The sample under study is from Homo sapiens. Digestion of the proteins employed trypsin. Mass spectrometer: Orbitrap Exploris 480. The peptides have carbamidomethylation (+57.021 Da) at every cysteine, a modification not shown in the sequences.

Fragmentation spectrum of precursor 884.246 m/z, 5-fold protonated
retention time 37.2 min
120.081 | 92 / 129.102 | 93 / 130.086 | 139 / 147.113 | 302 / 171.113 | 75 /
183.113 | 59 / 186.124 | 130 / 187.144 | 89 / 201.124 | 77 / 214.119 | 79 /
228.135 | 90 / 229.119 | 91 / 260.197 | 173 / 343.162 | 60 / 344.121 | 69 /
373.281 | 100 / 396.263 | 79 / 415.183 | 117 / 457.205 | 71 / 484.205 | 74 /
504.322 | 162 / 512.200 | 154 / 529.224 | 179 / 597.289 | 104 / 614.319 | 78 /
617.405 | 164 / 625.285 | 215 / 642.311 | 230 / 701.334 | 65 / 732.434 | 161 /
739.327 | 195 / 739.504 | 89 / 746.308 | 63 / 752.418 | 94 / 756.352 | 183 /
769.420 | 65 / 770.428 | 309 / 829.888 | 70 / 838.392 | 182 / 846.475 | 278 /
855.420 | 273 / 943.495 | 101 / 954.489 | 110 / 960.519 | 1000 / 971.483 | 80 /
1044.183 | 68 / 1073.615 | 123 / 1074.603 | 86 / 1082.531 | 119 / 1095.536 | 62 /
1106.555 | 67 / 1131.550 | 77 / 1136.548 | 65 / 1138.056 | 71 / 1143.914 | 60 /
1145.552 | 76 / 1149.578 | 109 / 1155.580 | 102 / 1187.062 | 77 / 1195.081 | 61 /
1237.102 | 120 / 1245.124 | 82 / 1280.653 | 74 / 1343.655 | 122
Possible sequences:
#1 LGEDNINVVEGNEQFISASKSIVHPSYNSNTLNNDIMLIK (90%)
Modifications: none; Molecular formula: C191H306N52O66S; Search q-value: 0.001; Taxon: Bos taurus; Neutral mass: 4416.194 Da; Order not fixed by the main ion series: L1-G2, E3-D4, E10-L32
Annotated peaks: 147.113: y1, 260.197: y2, 373.281: y3, 187.144: y3(2+), 504.322: y4, 617.405: y5, 732.434: y6, 846.475: y7, 960.519: y8, 171.113: b2, 415.183: b4, 529.224: b5, 642.311: b6, 756.352: b7, 855.420: b8, 954.489: b9, 129.102: y1-H2O, 130.086: y1-NH3, 943.495: y8-NH3, 512.200: b5-NH3, 625.285: b6-NH3, 739.327: b7-NH3, 838.392: b8-NH3, 614.319: a6, 183.113: internal IS-H2O, 186.124: internal NV-CO, 201.124: internal IS, 214.119: internal NV, 228.135: internal NI, 229.119: internal VE, 343.162: internal DNI, 344.121: internal NND, 457.205: internal DNIN, 120.081: immonium F